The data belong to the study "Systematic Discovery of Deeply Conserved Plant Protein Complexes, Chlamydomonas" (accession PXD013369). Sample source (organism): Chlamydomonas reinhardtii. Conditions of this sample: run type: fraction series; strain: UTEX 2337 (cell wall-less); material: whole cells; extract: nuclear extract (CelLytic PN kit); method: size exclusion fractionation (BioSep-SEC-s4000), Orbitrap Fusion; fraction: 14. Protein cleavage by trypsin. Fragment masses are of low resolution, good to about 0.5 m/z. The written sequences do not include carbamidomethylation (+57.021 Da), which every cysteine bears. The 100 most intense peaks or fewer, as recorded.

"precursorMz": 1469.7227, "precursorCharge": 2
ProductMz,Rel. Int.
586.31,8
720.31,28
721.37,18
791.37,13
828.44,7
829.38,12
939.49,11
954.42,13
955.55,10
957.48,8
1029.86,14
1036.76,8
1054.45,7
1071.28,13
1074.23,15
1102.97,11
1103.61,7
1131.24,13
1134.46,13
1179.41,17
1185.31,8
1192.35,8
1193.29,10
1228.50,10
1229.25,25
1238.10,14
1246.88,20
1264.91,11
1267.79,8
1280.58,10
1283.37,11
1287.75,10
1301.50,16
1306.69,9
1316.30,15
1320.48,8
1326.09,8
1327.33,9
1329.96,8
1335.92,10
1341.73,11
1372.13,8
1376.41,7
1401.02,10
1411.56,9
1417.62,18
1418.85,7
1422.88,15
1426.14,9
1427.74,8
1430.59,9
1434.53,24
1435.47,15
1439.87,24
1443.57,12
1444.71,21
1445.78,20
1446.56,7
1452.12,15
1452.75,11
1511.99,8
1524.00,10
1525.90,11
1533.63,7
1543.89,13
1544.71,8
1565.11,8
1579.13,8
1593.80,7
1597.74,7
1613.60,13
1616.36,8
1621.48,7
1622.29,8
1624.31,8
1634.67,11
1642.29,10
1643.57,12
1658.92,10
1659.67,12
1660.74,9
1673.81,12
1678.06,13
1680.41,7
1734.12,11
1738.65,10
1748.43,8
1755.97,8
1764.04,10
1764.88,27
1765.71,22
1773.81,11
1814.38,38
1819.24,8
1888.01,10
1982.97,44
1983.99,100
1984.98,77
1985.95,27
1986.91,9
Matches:
#1 AETALADGVQPNLDVGNGYVYAPELSFK: fairly high, 90%
Molecular formula: C132H200N32O44; Calculated monoisotopic mass: 2937.4396 Da; Bond coverage: 8 of 27; Protein match: Uncharacterized protein (CHLRE_12g554350v5, A0A2K3D5W8); Residues whose order the peaks leave open: A1-V9, P11-L13, G16-V20, P23-K28
Annotation: 720.31 [y6], 791.37 [y7], 828.44 [b9], 939.49 [b10-NH3], 954.42 [y8], 1280.58 [b13], 1427.74 [y13-NH3], 1444.71 [y13], 1445.78 [y13 isotope], 1533.63 [b16-H2O], 1543.89 [y14], 1544.71 [y14 isotope], 1658.92 [y15], 1982.97 [y18]